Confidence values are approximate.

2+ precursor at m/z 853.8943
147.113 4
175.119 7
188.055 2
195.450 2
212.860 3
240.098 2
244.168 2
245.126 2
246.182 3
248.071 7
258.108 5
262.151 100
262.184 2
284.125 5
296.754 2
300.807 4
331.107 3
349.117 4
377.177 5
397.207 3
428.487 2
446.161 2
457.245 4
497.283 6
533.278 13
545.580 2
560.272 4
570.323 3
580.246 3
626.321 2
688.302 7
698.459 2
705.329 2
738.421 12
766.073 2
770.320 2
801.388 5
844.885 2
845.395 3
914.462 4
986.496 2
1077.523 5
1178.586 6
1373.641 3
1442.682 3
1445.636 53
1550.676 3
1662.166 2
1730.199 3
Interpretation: SC(+57.02)TYTYLLGDRDSR - 99%
Modified residues: carbamidomethylation on C2 | Elemental formula: C71H111N21O26S | Precursor error: +0.6 ppm | Backbone bonds with an ion: 7 of 13 | Organism: Rattus norvegicus | Neutral mass: 1705.774 Da
Fragment ions: 175.119: y1, 262.151: y2, 377.177: y3, 533.278: y4, 705.329: y6, 248.071: b2, 349.117: b3, 1445.636: b12, 245.126: y2-NH3, 688.302: y6-NH3, 801.388: y7-NH3, 914.462: y8-NH3, 457.245: y8-H2O²⁺, 1077.523: y9-NH3, 1178.586: y10-NH3, 1442.682: y12-NH3, 331.107: b3-H2O, 844.885: parent-H2O²⁺

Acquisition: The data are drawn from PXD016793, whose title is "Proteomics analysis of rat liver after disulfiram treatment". Derived from Rattus norvegicus. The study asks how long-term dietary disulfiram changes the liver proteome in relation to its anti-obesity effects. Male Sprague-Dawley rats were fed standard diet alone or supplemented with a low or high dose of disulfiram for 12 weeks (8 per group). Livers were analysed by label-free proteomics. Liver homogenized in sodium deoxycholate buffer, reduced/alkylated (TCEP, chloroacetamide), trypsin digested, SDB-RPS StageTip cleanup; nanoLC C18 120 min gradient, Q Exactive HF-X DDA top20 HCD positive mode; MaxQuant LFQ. Sample details: strain: Sprague-Dawley; material: liver; treatment: none (standard diet alone); dose: 0 mg/kg body weight; medium: standard diet; time: 12 weeks. The protein sample was treated with trypsin for digestion. Peptides were fragmented with HCD.